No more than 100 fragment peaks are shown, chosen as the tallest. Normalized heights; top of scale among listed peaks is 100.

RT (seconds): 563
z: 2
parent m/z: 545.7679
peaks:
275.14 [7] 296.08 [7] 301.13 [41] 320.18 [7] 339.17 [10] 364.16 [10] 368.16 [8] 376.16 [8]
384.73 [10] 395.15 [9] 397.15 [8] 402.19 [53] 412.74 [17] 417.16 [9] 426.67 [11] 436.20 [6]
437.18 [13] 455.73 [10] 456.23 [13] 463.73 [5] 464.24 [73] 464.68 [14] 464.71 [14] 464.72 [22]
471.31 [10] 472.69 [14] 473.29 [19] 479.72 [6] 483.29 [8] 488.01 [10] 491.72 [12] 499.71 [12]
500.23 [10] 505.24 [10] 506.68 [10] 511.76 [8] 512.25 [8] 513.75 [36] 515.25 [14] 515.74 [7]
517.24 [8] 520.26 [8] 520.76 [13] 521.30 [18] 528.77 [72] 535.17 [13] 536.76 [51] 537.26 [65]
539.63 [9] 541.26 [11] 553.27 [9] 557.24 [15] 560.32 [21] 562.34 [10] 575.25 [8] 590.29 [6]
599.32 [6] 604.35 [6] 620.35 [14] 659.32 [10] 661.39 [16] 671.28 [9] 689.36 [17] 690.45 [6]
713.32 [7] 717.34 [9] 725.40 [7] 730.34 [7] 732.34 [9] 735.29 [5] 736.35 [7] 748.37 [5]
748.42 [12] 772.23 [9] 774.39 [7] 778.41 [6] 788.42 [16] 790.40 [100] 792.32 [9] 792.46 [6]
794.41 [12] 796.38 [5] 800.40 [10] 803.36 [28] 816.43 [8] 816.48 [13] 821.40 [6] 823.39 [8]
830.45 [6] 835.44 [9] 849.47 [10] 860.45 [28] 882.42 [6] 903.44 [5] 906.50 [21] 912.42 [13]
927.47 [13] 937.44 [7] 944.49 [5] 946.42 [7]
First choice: YHTESLQGR
Estimated probability: 0.90
Elemental formula: C46H71N15O16; Error: +0.8 ppm; Matched intensity: 28%; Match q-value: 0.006; Precursor neutral mass: 1089.521 Da
Explained peaks: 560.32 (y5+) | 689.36 (y6+) | 790.40 (y7+) | 927.47 (y8+) | 464.24 (y8++) | 301.13 (b2+) | 455.73 (y8-NH3++) | 713.32 (b6-H2O+) | 536.76 (precursor-H2O++) | 537.26 (precursor-NH3++) | 368.16 (int. HTE)

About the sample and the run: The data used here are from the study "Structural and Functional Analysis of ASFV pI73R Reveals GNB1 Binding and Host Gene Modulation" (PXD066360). The sample was prepared from Sus scrofa domesticus. Sample conditions: strain: WSL (wild boar lung cell line); material: cells; genotype: overexpression of ASFV pI73R-GFP. Digested with trypsin. Instrument = timsTOF Pro.